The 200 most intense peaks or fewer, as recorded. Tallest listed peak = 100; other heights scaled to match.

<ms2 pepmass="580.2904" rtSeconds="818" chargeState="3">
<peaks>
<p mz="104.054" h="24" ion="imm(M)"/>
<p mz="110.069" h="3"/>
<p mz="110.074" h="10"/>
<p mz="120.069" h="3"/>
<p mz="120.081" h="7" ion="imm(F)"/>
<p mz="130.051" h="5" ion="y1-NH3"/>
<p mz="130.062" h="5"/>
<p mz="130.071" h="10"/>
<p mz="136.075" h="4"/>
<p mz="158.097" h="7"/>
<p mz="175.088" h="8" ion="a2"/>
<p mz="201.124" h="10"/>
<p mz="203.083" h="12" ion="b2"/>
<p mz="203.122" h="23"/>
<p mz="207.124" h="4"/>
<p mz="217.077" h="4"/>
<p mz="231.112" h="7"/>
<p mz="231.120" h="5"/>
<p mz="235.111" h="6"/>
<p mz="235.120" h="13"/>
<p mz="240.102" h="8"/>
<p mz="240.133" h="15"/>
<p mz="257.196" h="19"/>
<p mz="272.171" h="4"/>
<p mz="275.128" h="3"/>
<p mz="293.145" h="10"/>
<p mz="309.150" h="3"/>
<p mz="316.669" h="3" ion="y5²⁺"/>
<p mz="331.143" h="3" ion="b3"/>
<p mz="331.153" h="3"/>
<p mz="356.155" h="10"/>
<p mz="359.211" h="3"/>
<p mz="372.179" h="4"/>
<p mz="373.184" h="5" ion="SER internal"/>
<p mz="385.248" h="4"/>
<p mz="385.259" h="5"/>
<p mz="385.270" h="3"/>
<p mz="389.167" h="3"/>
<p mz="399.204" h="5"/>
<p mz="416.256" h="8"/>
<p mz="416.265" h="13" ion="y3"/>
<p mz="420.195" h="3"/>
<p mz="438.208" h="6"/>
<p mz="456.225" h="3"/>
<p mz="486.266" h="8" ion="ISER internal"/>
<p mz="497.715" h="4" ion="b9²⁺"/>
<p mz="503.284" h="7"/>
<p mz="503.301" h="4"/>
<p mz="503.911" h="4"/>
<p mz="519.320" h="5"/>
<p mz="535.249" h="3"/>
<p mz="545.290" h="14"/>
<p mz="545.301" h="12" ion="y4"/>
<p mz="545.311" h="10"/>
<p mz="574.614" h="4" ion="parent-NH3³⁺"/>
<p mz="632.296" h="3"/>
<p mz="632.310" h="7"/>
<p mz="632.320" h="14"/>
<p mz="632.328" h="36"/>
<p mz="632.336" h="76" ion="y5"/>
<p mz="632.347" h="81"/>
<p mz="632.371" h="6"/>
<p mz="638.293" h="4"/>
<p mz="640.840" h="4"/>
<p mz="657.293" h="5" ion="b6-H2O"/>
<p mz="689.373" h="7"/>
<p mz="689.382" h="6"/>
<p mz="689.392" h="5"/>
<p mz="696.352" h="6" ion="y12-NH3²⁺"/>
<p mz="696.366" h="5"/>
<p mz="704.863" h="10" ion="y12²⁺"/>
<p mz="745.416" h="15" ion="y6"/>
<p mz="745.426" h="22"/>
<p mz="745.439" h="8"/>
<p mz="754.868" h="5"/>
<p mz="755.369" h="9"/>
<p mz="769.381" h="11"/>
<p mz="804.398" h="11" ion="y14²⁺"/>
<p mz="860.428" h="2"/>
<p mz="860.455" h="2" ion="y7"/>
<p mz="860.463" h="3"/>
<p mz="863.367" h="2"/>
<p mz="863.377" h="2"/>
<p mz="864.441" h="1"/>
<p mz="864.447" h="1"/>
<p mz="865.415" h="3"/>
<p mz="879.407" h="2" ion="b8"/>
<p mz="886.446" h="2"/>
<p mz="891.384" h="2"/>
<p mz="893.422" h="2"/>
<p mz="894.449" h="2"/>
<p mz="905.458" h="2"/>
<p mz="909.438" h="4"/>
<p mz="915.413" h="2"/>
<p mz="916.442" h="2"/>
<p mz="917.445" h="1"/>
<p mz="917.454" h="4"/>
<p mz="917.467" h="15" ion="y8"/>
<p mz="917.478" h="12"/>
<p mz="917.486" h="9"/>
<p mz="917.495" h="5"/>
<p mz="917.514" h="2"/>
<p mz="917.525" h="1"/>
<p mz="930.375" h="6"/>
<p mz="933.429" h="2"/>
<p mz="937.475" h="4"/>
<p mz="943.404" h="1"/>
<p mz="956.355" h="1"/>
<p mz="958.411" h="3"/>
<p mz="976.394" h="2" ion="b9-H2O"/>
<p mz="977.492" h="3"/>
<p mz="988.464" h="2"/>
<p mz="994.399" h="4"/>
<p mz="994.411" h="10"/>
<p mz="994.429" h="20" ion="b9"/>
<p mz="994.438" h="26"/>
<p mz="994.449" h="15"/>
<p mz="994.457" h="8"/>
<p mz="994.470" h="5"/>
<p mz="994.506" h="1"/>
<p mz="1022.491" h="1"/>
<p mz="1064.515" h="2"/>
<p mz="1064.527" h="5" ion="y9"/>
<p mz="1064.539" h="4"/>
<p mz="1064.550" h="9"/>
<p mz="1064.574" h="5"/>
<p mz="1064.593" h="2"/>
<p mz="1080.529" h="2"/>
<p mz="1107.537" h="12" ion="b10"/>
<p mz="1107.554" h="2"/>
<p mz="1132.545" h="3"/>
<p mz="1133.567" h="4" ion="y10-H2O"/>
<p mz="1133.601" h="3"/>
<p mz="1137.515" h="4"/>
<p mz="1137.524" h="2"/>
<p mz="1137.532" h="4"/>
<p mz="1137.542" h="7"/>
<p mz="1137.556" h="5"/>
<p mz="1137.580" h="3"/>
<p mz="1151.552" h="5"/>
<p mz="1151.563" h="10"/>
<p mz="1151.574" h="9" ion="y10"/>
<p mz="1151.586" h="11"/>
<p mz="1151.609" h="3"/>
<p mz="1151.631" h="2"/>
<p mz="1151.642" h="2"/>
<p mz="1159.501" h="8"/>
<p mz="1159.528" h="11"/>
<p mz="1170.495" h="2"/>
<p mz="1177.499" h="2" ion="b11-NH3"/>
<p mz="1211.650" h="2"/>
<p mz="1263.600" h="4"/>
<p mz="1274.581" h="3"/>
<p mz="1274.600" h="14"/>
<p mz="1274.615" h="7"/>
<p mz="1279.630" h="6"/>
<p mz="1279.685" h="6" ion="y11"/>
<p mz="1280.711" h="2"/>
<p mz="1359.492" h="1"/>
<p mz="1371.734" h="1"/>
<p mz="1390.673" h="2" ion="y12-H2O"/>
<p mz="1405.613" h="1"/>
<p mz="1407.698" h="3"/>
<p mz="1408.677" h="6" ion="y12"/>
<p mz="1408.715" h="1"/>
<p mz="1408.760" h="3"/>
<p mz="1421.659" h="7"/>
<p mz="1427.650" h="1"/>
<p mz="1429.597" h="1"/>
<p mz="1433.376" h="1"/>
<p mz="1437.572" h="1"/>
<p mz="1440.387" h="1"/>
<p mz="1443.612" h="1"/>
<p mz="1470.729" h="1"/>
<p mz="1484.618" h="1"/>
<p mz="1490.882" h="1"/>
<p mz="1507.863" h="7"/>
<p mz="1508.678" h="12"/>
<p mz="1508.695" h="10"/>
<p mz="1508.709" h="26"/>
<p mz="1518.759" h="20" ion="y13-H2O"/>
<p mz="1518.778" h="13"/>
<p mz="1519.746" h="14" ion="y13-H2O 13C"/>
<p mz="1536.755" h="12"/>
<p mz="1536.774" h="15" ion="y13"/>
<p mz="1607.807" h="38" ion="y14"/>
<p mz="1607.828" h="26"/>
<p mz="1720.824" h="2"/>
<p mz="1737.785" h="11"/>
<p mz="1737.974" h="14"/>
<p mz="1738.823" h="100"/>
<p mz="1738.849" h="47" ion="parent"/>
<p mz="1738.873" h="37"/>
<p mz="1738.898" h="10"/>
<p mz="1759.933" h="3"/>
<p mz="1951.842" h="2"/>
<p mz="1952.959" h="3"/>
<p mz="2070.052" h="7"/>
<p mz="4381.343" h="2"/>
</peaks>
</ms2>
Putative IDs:
* MAQEKSFGDISERLQ, probability 0.99
Modifications: none
Elemental formula: C73H119N21O26S
Theoretical neutral mass: 1737.8356 Da
Error: +7.9 ppm
Share of listed intensity explained: 28%
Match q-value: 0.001
Observed mass: 1737.849 Da

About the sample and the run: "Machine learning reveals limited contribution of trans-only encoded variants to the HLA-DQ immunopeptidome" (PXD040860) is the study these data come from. This sample is of Homo sapiens origin. Enzyme field: none; sample not digested. Instrument = TripleTOF 5600.